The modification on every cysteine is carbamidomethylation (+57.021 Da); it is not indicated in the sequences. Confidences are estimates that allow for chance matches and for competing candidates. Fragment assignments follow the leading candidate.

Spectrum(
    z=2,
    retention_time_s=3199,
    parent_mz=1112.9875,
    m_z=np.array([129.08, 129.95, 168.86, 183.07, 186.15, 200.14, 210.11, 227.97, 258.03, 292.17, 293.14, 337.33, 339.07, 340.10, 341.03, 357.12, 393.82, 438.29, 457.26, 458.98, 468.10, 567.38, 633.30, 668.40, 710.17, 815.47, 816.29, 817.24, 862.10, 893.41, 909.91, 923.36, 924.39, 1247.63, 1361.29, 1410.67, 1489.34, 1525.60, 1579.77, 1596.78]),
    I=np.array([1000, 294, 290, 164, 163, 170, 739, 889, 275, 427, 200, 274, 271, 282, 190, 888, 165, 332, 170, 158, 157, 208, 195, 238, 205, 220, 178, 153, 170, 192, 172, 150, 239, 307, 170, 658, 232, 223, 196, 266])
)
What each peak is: [(438.29, "y3"), (567.38, "y4"), (668.40, "y5"), (815.47, "y6"), (227.97, "b2"), (357.12, "b3"), (1410.67, "b12"), (129.08, "y1-H2O"), (210.11, "b2-H2O"), (339.07, "b3-H2O"), (340.10, "b3-NH3"), (200.14, "a2")]
Plausible peptides:
* [+42.0106]-GQELCADYSENTFTEYKK (0.30)
* none of these (0.70)

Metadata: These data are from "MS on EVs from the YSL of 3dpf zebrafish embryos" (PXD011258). Sample source (organism): Danio rerio. enzyme=trypsin. The instrument was LTQ Orbitrap, and the fragmentation method was HCD. Fragment m/z values are accurate only to about 0.5.